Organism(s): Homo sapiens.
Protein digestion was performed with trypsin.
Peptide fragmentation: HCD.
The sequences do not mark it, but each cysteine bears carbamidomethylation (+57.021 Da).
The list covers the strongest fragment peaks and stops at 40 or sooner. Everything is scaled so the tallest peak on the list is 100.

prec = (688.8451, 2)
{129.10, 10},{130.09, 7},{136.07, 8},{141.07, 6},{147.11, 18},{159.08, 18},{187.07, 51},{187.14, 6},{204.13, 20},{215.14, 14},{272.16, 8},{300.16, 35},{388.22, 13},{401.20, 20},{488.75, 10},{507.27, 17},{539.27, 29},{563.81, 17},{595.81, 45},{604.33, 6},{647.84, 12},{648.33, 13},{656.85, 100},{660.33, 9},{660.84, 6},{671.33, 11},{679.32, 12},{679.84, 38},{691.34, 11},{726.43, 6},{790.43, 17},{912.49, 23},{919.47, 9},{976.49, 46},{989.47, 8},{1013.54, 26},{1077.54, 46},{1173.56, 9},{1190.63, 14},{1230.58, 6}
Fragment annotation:
| m/z | ion |
|---|---|
| 147.11 | y1 +K |
| 204.13 | y2 +G |
| 388.22 | y4 +PS |
| 790.43 | y7 +VRM[Oxidation] |
| 919.47 | y8 +E |
| 976.49 | y9 +G |
| 488.75 | y9 2+ |
| 1077.54 | y10 +T |
| 539.27 | y10 2+ |
| 1190.63 | y11 +L |
| 595.81 | y11 2+ |
| 660.33 | y12 2+ +E |
| 187.07 | b2 +GE |
| 300.16 | b3 +L |
| 401.20 | b4 +T |
| 989.47 | b9 |
| 1173.56 | b11 +PS |
| 1230.58 | b12 +G |
| 129.10 | y1-H2O |
| 130.09 | y1-NH3 |
| 726.43 | y7-CH4SO |
| 912.49 | y9-CH4SO |
| 1013.54 | y10-CH4SO |
| 507.27 | y10-CH4SO 2+ |
| 563.81 | y11-CH4SO 2+ |
| 159.08 | a2 |
| 272.16 | a3 |
| 656.85 | precursor-CH4SO 2+ |
| 679.84 | precursor-H2O 2+ |
| 187.14 | internal LT-CO |
| 215.14 | internal LT |
Proposed sequence: GELTGEVRM[Oxidation]PSGK
Certainty: low
Other candidates: GEITGEVRM[Oxidation]PSGK, low
I/L variants: identical fragment masses.